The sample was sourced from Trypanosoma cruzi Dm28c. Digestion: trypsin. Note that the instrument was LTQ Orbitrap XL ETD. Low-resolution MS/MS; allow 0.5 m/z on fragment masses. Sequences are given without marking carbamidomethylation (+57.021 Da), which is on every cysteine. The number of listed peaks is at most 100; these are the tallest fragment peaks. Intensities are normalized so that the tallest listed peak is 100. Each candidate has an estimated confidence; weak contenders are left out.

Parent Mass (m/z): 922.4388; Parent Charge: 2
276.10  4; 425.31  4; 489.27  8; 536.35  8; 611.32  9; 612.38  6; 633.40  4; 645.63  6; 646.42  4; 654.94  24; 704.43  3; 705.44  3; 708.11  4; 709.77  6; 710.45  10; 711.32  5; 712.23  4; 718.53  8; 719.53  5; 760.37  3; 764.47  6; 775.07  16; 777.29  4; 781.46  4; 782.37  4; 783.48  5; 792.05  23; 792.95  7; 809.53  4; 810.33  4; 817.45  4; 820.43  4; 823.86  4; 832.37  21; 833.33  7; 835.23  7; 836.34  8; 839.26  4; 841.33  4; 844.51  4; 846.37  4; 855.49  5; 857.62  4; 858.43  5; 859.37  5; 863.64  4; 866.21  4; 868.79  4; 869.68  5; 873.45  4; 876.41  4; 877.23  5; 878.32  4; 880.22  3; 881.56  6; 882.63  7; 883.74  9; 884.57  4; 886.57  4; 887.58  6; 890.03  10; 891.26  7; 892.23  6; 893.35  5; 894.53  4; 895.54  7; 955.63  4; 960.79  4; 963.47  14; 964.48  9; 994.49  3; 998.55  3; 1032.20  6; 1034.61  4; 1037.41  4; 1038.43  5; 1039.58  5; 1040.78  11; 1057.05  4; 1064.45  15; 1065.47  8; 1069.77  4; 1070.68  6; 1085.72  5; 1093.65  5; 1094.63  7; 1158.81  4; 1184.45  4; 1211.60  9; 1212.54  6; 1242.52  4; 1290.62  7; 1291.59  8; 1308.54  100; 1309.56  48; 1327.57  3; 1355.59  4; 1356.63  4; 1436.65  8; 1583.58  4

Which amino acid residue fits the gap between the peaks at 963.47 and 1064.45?
The spacing of 100.98 matches threonine (T), whose residue mass is 101.05.

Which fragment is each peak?
y5 489.27 | y8 832.37 | y9 963.47 | y10 1064.45 | y11 1211.60 | y12 1308.54 | y12++ 654.94 | y13 1436.65 | b4 536.35 | b5 633.40 | b7 881.56 | b11 1355.59 | y12-H2O 1290.62 | y12-NH3 1291.59 | b8-H2O 994.49 | y8 13C 833.33 | y9 13C 964.48 | y10 13C 1065.47 | y12 13C 1309.56 | b11 13C 1356.63

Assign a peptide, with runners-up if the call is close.
* FIFQPFTMNNDGSTPK 0.99

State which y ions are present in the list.
y5, y8, y9, y10, y11, y12 and y13.